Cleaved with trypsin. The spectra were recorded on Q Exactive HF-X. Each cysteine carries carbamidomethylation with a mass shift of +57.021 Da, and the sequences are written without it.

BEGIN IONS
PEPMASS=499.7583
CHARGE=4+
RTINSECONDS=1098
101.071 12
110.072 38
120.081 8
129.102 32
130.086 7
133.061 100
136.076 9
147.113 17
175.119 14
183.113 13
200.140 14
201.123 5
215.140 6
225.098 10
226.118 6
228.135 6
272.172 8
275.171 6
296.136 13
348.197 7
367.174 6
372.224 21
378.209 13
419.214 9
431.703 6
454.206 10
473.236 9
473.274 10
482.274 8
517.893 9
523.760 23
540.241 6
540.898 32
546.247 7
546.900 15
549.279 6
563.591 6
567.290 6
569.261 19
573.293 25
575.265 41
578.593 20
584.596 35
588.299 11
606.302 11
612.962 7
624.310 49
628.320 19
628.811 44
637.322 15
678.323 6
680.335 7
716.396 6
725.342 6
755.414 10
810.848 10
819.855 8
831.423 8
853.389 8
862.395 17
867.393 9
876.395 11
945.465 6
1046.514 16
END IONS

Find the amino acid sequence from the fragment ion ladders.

Since the precursor at m/z 499.7583 has charge 4+, its neutral mass is 1995.004 Da.

y series, C-terminal end first, starting from the mass of water plus a proton (19.018):
y1 147.113: +128.095 = K
y(n) 275.171: +128.058 = a gap that fits Q, or A + G (order open)
y(n) 372.224: +97.053 = P
y(n) 473.274: +101.050 = T
y(n) 588.299: +115.025 = D
y(n) 716.396: +128.097 = K
y(n) 831.423: +115.027 = D
y(n) 945.465: +114.042 = N
y(n) 1046.514: +101.049 = T
Spacing between the final y ion and MH+: 949.50 = an open gap

b series, N-terminal residue first, counted from a proton (1.007):
b(n) 296.136: +295.129 = an open gap
b(n) 367.174: +71.038 = A
b(n) 454.206: +87.032 = S
b(n) 567.290: +113.084 = L/I
b(n) 624.310: +57.020 = G

Across the two ladders, b 624.310 to the complement of y 1046.514: 326.19 = an open gap

Putting the steps together: [295.129 Da]ASLG[326.19 Da]TNDKDTP[128.058 Da]K. This is not a full sequence. Read L as L or I.

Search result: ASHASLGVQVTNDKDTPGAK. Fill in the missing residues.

Gap 295.129 -> ASH (295.128)
Gap 326.19 -> VQV (326.195)
Gap 128.058 -> GA (128.059)
Whole peptide: calculated 1995.002 Da, measured 1995.004.

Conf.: 99%
Explained peaks:
b7: 624.310
y12-NH3++: 628.811
imm. H: 110.072
y1-H2O: 129.102
y11++: 573.293
y10++: 523.760
y4: 372.224
y12-H2O++: 628.320
y1: 147.113
y10: 1046.514
y12++: 637.322
y2-H2O: 200.140
b3: 296.136
imm. Q: 101.071
y6: 588.299
b7-H2O: 606.302
b5: 454.206
internal SH: 225.098
y5: 473.274
y9++: 473.236
y8: 831.423
y1-NH3: 130.086
y7: 716.396
b6: 567.290
y5-H2O++: 228.135
internal PGA: 226.118
y3: 275.171
b4: 367.174
b6-H2O: 549.279
y9: 945.465
y2-NH3: 201.123